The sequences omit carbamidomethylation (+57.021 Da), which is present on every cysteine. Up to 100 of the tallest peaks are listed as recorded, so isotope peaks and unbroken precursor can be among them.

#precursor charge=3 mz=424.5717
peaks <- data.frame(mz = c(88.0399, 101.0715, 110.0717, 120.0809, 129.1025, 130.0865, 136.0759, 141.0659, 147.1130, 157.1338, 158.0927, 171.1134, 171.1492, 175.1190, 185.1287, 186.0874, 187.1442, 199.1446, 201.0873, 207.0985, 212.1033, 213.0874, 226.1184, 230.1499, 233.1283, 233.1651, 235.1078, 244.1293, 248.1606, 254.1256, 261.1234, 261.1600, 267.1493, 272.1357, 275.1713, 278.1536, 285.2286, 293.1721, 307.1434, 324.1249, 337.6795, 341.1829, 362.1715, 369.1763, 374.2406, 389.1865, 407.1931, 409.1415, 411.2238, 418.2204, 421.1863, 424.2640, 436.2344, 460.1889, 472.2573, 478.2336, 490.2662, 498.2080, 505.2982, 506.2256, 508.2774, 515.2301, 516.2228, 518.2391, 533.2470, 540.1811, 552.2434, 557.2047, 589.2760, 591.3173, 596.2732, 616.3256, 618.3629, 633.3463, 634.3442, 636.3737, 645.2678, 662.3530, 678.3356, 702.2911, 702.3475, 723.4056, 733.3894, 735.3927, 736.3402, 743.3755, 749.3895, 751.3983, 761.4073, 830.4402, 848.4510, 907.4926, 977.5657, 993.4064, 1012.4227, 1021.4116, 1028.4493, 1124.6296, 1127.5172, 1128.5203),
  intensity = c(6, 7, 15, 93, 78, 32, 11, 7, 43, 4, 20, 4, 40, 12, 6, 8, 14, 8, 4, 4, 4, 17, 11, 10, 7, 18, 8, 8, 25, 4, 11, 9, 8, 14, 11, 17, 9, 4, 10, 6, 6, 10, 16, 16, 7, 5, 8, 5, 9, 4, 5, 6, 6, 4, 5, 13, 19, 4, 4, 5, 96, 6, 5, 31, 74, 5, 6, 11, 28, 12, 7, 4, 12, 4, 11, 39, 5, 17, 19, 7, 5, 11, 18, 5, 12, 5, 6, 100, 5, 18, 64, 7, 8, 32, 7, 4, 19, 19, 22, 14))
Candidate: FFNRPVHVGAK
Assignment confidence: 0.99
Mods: none | Theoretical neutral mass: 1270.6935 Da | Error: -0.2 ppm | Share of listed intensity explained: 22% | Cleavages seen: 6 of 10 | Precursor neutral mass: 1270.693 Da
Matched peaks: y1 (147.1130); y3 (275.1713); y4 (374.2406); y9 (977.5657); y10 (1124.6296); b6 (761.4073); y1-H2O (129.1025); y1-NH3 (130.0865); b8-H2O^2 (490.2662); a2 (267.1493); imm. H (110.0717); imm. F (120.0809)

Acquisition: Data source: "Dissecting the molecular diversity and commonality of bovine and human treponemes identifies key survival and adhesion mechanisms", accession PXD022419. Conditions of this sample: organism: Treponema phagedenis; material: cell pellet. Protease: trypsin. The instrument in this experiment was Q Exactive.